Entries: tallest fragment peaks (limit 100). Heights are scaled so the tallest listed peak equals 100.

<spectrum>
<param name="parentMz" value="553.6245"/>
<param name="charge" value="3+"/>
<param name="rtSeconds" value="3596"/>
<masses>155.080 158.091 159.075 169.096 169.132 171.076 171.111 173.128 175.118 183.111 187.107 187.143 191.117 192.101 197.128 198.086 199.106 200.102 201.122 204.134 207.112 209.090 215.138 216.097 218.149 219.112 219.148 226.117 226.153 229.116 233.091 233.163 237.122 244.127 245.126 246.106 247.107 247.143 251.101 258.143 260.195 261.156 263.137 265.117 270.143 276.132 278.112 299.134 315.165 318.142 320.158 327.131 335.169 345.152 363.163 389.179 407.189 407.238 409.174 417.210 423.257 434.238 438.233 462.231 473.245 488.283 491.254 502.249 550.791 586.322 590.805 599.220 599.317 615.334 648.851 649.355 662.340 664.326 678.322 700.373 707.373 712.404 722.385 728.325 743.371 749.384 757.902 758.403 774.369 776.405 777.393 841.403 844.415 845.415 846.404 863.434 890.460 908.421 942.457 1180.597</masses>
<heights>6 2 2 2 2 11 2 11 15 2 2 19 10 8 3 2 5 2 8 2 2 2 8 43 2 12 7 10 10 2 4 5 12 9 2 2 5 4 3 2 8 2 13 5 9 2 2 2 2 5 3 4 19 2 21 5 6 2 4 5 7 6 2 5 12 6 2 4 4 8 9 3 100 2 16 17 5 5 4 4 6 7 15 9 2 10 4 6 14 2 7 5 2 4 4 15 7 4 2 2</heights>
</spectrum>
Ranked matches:
1. SGAFVPGIRPGEQTSR [99%]
Error: -1.2 ppm
Bonds covered: 8 of 15
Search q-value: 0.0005
Matched peaks:
y1-NH3	158.091
y1	175.118
b3-H2O	198.086
b3	216.097
y2-NH3	245.126
internal GAF	276.132
a4	335.169
b4-H2O	345.152
b4	363.163
b9-H2O++	434.238
b5	462.231
y4-H2O	473.245
y4	491.254
y10++	550.791
y11-NH3++	590.805
y11++	599.317
y12++	648.851
y12++ M+1	649.355
y13++	722.385
y14-NH3++	749.384
y14++	757.902
y14++ M+1	758.403
y7	774.369
y11-NH3	1180.597

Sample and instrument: Digest: trypsin. Fragment spectra were generated by HCD and measured on Q Exactive.